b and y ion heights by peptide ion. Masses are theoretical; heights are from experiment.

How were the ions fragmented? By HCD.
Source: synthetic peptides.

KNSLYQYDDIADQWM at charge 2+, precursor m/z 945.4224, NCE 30
150.058; 23 y1 / 243.145; 10 b2 / 330.177; 5 b3 / 336.138; 100 y2 / 443.261; 19 b4 / 449.227; 1 b7^2 / 464.196; 7 y3 / 564.254; 10 b9^2 / 579.223; 3 y4 / 606.325; 29 b5
620.796; 6 b10^2 / 650.260; 3 y5 / 656.314; 4 b11^2 / 713.828; 6 b12^2 / 734.383; 30 b6 / 763.344; 1 y6 / 777.857; 2 b13^2 / 870.897; 14 b14^2 / 897.446; 17 b7 / 1012.473; 13 b8
1127.500; 36 b9 / 1156.462; 1 y9 / 1240.584; 23 b10 / 1311.622; 16 b11 / 1426.649; 10 b12 / 1554.707; 3 b13

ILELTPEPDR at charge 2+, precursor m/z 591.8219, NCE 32
175.119; 15 y1 / 227.175; 49 b2 / 307.151; 10 y5^2 / 356.218; 32 b3 / 357.674; 4 y6^2 / 387.199; 21 y3 / 469.302; 4 b4 / 516.241; 3 y4 / 570.350; 2 b5 / 613.294; 100 y5
714.342; 45 y6 / 827.426; 35 y7 / 956.468; 64 y8 / 1069.552; 10 y9

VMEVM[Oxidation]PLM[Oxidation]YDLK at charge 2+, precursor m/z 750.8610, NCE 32
147.113; 6 y1 / 231.116; 41 b2 / 260.197; 13 y2 / 360.159; 57 b3 / 375.224; 5 y3 / 448.233; 3 y7^2 / 459.227; 11 b4 / 521.751; 8 y8^2 / 538.287; 10 y4 / 571.285; 3 y9^2
606.263; 5 b5 / 685.323; 12 y5 / 798.407; 5 y6 / 895.459; 100 y7 / 1042.495; 30 y8 / 1141.563; 10 y9 / 1270.606; 10 y10

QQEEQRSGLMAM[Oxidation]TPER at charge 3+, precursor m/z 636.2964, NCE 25
257.124; 15 b2 / 360.671; 15 y6^2 / 401.214; 23 y3 / 426.191; 38 y7^2 / 502.262; 38 y4 / 632.810; 23 y11^2 / 649.297; 62 y5 / 696.840; 38 y12^2 / 720.334; 100 y6 / 761.361; 46 y13^2
825.882; 100 y14^2 / 851.375; 62 y7 / 889.912; 15 y15^2 / 1021.481; 15 y9

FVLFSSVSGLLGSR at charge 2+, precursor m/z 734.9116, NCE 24
175.119; 5 y1 / 247.144; 100 b2 / 262.151; 7 y2 / 319.172; 33 y3 / 360.228; 74 b3 / 432.257; 23 y4 / 481.767; 2 y10^2 / 507.297; 24 b4 / 545.341; 7 y5 / 555.301; 8 y11^2
594.329; 16 b5 / 602.362; 46 y6 / 611.843; 60 y12^2 / 661.377; 3 y13^2 / 681.361; 8 b6 / 689.394; 92 y7 / 780.429; 10 b7 / 788.462; 28 y8 / 867.461; 7 b8 / 875.495; 46 y9
924.483; 2 b9 / 962.527; 96 y10 / 1037.567; 6 b10 / 1109.595; 77 y11 / 1150.651; 6 b11 / 1207.672; 1 b12 / 1222.679; 47 y12 / 1321.747; 1 y13

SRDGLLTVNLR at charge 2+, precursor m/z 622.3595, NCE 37
175.119; 100 y1 / 244.140; 21 b2 / 288.203; 15 y2 / 321.682; 1 b6^2 / 359.167; 30 b3 / 372.206; 7 b7^2 / 402.246; 14 y3 / 416.189; 4 b4 / 421.740; 2 b8^2 / 478.762; 2 b9^2
501.314; 18 y4 / 529.273; 17 b5 / 535.304; 2 b10^2 / 578.844; 9 y10^2 / 602.362; 59 y5 / 642.357; 28 b6 / 715.446; 64 y6 / 743.405; 35 b7 / 828.530; 14 y7 / 842.473; 19 b8
885.552; 58 y8 / 956.516; 42 b9 / 1000.579; 58 y9 / 1069.600; 8 b10

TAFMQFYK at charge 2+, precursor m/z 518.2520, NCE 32
147.113; 16 y1 / 173.092; 69 b2 / 310.176; 21 y2 / 320.160; 10 b3 / 358.675; 1 y5^2 / 432.210; 7 y6^2 / 457.245; 30 y3 / 585.303; 29 y4 / 716.344; 53 y5 / 863.412; 100 y6
934.449; 16 y7